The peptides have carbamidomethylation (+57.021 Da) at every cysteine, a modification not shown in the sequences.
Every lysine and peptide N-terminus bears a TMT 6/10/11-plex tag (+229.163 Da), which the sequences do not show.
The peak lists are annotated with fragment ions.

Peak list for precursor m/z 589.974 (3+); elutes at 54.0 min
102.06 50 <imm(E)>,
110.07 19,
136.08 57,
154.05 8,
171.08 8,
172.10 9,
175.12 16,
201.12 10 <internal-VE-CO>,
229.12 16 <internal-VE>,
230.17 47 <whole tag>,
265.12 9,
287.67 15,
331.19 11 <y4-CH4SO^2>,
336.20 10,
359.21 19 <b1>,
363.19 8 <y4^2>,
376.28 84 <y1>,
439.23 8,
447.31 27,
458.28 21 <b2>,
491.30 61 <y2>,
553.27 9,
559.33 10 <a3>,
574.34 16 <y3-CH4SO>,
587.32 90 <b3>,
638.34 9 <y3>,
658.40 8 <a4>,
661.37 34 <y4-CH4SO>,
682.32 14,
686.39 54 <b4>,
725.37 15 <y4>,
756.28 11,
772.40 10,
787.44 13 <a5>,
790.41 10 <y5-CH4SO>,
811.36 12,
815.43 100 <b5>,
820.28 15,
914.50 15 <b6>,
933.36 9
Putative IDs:
1. EVEVEVESM(ox)DK - very high
PTMs: oxidation on M9; Theoretical neutral mass: 1766.9014 Da; Explained intensity: 73%; Backbone bonds with an ion: 10 of 10; Protein match: Staphylococcal nuclease domain-containing protein 1 (Snd1, Q78PY7); Location: 593-603; Observed mass: 1766.900 Da; Residues the ladder does not order: none

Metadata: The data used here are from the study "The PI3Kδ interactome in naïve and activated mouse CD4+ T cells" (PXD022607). The sample material stems from Mus musculus. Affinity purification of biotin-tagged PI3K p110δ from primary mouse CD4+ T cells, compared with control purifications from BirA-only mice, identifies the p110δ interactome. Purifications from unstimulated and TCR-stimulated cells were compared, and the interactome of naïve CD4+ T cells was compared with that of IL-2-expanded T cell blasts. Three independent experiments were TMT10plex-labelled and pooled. Sample details: material: CD4+ T cell blasts; extract: streptavidin affinity purification; mixed: p110δ-AviTag vs control pull-down, unstimulated vs TCR-stimulated. The protein sample was treated with trypsin for digestion. Spectra were recorded on Q Exactive Plus using HCD fragmentation.